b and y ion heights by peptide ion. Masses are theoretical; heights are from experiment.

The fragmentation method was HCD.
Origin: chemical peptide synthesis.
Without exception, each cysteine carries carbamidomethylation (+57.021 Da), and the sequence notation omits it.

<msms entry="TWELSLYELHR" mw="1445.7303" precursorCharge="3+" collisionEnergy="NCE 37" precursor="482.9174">
<peak_mz>156.593 175.119 213.135 288.134 312.178 359.188 415.730 417.177 425.262 459.246 515.788 530.261 554.305 617.293 717.368 830.452 917.484 1030.568 1159.611</peak_mz>
<rel_int>2 54 4 38 23 8 4 10 54 4 1 2 71 1 100 27 63 10 4</rel_int>
<assignment>"y2(2+)" "y1" "y3(2+)" "b2" "y2" "y5(2+)" "y6(2+)" "b3" "y3" "y7(2+)" "y8(2+)" "b4" "y4" "b5" "y5" "y6" "y7" "y8" "y9"</assignment>
</msms>

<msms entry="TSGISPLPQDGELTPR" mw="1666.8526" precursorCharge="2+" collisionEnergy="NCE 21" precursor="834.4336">
<peak_mz>175.119 189.087 246.108 272.172 359.193 373.219 446.225 486.303 506.757 543.277 563.299 611.825 615.346 655.341 656.361 672.367 711.883 740.394 753.414 783.910 787.394 881.473 915.453 996.500 1012.506 1125.590 1182.564 1222.643 1295.648 1309.675 1396.695 1479.780 1493.748</peak_mz>
<rel_int>1 3 15 31 31 17 48 6 9 6 1 52 1 81 60 11 5 21 2 4 6 3 3 5 100 5 3 90 8 49 11 1 1</rel_int>
<assignment>"y1" "b2" "b3" "y2" "b4" "y3" "b5" "y4" "y9(2+)" "b6" "y10(2+)" "y11(2+)" "y5" "y12(2+)" "b7" "y6" "y13(2+)" "y14(2+)" "b8" "y15(2+)" "y7" "b9" "y8" "b10" "y9" "y10" "b12" "y11" "b13" "y12" "b14" "y14" "b15"</assignment>
</msms>

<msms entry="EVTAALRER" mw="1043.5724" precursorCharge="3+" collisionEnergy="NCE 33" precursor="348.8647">
<peak_mz>175.119 229.118 230.635 287.177 304.162 322.696 358.214 408.738 458.272 460.263 573.347 644.384 715.421</peak_mz>
<rel_int>22 1 1 6 7 33 64 100 5 1 2 4 1</rel_int>
<assignment>"y1" "b2" "y3(2+)" "y4(2+)" "y2" "y5(2+)" "y6(2+)" "y7(2+)" "y8(2+)" "y3" "y4" "y5" "y6"</assignment>
</msms>